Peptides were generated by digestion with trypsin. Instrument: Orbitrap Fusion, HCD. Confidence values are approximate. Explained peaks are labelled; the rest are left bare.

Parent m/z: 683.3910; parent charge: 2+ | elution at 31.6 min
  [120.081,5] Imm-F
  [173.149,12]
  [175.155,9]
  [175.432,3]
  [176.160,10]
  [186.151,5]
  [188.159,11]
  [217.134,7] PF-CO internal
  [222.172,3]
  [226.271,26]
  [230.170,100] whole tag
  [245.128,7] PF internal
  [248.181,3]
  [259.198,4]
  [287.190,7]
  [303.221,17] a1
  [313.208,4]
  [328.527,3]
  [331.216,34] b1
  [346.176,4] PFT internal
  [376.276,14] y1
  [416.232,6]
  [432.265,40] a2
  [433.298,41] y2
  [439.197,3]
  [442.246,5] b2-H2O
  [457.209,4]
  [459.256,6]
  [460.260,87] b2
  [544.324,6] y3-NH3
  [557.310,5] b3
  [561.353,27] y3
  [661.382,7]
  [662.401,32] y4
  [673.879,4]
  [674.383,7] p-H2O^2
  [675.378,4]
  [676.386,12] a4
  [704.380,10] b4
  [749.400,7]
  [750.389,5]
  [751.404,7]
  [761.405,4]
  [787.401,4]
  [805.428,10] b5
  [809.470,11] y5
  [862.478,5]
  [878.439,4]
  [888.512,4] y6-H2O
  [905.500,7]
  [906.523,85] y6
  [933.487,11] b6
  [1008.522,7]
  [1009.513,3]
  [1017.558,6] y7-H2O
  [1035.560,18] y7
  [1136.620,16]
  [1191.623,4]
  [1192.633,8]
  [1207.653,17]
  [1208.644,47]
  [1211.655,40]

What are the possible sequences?
[+229.1629]-TEPFTQGK[+229.1629]
Confidence in the match: confident

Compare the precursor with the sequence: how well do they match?
The error is -2.3 ppm, given a calculated m/z of 683.3926.